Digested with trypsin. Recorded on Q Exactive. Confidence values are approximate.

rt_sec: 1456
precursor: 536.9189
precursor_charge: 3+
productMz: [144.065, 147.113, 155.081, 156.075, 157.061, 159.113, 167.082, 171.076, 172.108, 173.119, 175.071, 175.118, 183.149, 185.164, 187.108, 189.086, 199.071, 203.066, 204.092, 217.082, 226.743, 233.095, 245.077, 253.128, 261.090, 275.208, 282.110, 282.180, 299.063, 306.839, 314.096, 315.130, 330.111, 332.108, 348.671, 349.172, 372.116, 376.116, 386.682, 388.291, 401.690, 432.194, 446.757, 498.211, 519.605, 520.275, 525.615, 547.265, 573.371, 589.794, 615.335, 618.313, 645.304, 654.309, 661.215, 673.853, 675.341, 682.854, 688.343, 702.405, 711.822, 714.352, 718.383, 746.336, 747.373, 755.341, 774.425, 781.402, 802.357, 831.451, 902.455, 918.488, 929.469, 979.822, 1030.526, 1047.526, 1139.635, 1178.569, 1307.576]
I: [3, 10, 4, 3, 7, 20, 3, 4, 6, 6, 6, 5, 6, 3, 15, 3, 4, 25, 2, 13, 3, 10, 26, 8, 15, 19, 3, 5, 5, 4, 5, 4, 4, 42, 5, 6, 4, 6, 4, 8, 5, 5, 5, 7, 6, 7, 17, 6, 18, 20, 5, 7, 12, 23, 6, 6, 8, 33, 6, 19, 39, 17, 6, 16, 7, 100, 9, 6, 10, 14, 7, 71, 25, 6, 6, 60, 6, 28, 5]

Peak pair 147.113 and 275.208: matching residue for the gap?
A difference of 128.095 is observed; it matches lysine (K), residue mass 128.095.

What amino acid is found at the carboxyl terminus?
The residue is lysine (K).

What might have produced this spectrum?
VSDEMESEENAIKK
Certainty: 0.99

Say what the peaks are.
147.113 y1+; 159.113 a2+; 175.071 int SD-CO; 187.108 b2+; 189.086 int ES-CO; 199.071 int ES-H2O; 203.066 int SD; 217.082 int ES; 233.095 int EM-CO; 245.077 int DE; 261.090 int EM; 275.208 y2+; 314.096 int SDE-H2O; 315.130 int ENA; 332.108 int SDE; 376.116 int DEM; 388.291 y3+; 573.371 y5+; 589.794 y10++; 645.304 y11-H2O++; 654.309 y11++; 711.822 y12++; 746.336 y13-H2O++; 755.341 y13++; 831.451 y7+; 918.488 y8+; 1047.526 y9+; 1178.569 y10+

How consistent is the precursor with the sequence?
The error is 0.0 ppm, given a calculated m/z of 536.9189.

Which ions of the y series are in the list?
y1, y2, y3, y5, y7, y8, y9, y10, y11, y12 and y13.

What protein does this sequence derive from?
(thale cress) hypothetical protein (AT9943_LOCUS5059, A0A7G2E7P8), residues 531 to 544; the same sequence is also encoded elsewhere (other genes: 1).